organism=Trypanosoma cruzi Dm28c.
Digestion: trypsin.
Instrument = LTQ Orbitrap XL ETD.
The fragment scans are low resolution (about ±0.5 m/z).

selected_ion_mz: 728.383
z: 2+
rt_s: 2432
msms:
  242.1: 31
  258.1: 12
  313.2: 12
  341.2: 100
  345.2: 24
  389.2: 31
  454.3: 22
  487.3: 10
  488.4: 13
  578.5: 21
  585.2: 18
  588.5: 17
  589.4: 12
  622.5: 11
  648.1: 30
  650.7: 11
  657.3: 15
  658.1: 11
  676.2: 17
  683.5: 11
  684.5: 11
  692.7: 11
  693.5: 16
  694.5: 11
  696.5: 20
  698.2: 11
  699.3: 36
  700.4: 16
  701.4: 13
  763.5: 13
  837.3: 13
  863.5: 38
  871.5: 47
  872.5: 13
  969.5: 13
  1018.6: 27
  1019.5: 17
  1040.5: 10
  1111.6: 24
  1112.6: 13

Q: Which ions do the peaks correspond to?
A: 345.2 -> y(3) +PTK; 487.3 -> y(5) +AA; 699.3 -> y(7) +LV; 871.5 -> y(9) +GD; 1018.6 -> y(10) +F; 578.5 -> y(11) 2+ +H; 657.3 -> y(13) 2+ +AS; 585.2 -> b(6); 969.5 -> b(10); 1040.5 -> b(11) +A; 1111.6 -> b(12) +A; 700.4 -> y(7) 13C; 872.5 -> y(9) 13C; 1019.5 -> y(10) 13C; 1112.6 -> b(12) 13C

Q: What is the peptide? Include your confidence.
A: AAASHFGDLVAAPTK (prob. 99%)